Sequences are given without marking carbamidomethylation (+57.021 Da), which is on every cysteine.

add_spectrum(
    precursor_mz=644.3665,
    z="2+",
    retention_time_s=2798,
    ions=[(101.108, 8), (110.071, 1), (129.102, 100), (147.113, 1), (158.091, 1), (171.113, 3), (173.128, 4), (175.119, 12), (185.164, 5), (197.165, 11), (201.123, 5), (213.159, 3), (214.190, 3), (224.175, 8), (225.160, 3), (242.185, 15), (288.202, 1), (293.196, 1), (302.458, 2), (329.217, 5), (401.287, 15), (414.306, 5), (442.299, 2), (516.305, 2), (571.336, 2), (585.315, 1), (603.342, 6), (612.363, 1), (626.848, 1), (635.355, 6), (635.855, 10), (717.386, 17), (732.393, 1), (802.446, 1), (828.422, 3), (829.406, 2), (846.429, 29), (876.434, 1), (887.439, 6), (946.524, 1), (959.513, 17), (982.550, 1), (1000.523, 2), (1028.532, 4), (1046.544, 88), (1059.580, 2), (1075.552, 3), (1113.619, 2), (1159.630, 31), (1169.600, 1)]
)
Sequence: KLSIENSDLLR
Probability correct: 0.99
Close rivals: none in contention
Precursor error: -0.8 ppm | Matched intensity: 68% | Measured neutral mass: 1286.718 Da | Order not shown by the fragments: none
Assignments: y9 (1046.54), y10 (1159.63), y7 (846.43), y8 (959.51), y6 (717.39), y3 (401.29), b2 (242.19), y1 (175.12), precursor-NH3 2+ (635.86), b2-H2O (224.18), a1 (101.11), precursor-H2O 2+ (635.36), b8 (887.44), y5 (603.34), internal LS (201.12), b3 (329.22), a4 (414.31), internal LS-CO (173.13), y9-H2O (1028.53), b2-NH3 (225.16), a2 (214.19), y7-H2O (828.42), b4 (442.30), y4 (516.31), y7-NH3 (829.41), b9 (1000.52), b10 (1113.62), b5 (571.34), y1-NH3 (158.09), y2 (288.20)

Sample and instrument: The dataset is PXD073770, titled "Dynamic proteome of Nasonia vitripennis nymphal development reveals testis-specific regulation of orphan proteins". Organism(s): Nasonia vitripennis. Digest: trypsin. Run on Q Exactive HF.